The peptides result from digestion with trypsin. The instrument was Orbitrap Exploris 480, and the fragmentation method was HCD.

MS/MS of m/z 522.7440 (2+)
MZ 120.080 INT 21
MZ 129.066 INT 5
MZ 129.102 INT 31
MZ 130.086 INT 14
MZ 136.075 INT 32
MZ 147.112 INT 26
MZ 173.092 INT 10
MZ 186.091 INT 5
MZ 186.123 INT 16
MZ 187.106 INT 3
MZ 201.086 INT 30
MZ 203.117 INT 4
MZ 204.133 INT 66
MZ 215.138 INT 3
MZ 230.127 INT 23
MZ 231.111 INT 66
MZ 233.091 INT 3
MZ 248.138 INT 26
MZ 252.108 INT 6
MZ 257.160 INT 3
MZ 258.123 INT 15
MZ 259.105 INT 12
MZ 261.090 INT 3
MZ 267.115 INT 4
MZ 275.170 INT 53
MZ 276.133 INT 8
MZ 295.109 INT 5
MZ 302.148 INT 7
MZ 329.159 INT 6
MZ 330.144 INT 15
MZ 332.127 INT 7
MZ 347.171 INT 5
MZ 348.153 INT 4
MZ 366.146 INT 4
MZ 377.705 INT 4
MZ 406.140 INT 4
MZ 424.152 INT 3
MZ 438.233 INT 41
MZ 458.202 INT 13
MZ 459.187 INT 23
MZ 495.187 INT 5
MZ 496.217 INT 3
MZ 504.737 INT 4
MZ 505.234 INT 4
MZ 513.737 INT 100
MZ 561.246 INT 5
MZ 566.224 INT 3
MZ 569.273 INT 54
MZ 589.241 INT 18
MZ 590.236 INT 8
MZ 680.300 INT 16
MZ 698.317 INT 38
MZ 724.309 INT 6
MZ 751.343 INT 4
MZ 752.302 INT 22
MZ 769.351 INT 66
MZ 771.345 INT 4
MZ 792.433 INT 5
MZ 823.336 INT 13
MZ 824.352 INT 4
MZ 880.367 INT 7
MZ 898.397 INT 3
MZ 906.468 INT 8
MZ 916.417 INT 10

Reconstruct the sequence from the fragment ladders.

The precursor ion at m/z 522.7440 carries charge 2+, so its neutral mass is 1043.473 Da.

From the C-terminus, the y series, with water plus one proton (19.018) as its origin:
y1 147.112: +128.094 = K
y2 204.133: +57.021 = G
y3 275.170: +71.037 = A
y4 438.233: +163.063 = Y
y5 569.273: +131.040 = M
y6 698.317: +129.044 = E
y7 769.351: +71.034 = A
y8 916.417: +147.066 = F
Interval from the last y ion to the full peptide (MH+): 128.06 = Q

b ladder, starting at 1.007 for a proton, read from the N-terminus:
b2 276.133: +275.126 = possibly F + Q, or K + M(+15.99)
b3 347.171: +71.038 = A

QFAEMYAGK matches; calculated mass 1043.475 Da.

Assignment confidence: 99%
Assignments: y1 at 147.112; y2 at 204.133; y3 at 275.170; y4 at 438.233; y5 at 569.273; y6 at 698.317; y7 at 769.351; y8 at 916.417; b2 at 276.133; b3 at 347.171; y1-H2O at 129.102; y1-NH3 at 130.086; y2-H2O at 186.123; y2-NH3 at 187.106; y3-H2O at 257.160; y6-H2O at 680.300; y7-H2O at 751.343; b2-H2O at 258.123; b2-NH3 at 259.105; b3-H2O at 329.159; b3-NH3 at 330.144; b4-H2O at 458.202; b4-NH3 at 459.187; b5-H2O at 589.241; b6-H2O at 752.302; b7-H2O at 823.336; b8-H2O at 880.367; a2 at 248.138; precursor-H2O 2+ at 513.737; internal AG at 129.066; internal AE-CO at 173.092; internal AE at 201.086; internal EM at 261.090; internal MY-CO at 267.115; internal MY at 295.109; internal AEM at 332.127; internal FAE at 348.153; internal MYA at 366.146; internal EMY-H2O at 406.140; internal EMY at 424.152; internal AEMY at 495.187; imm. F at 120.080; imm. Y at 136.075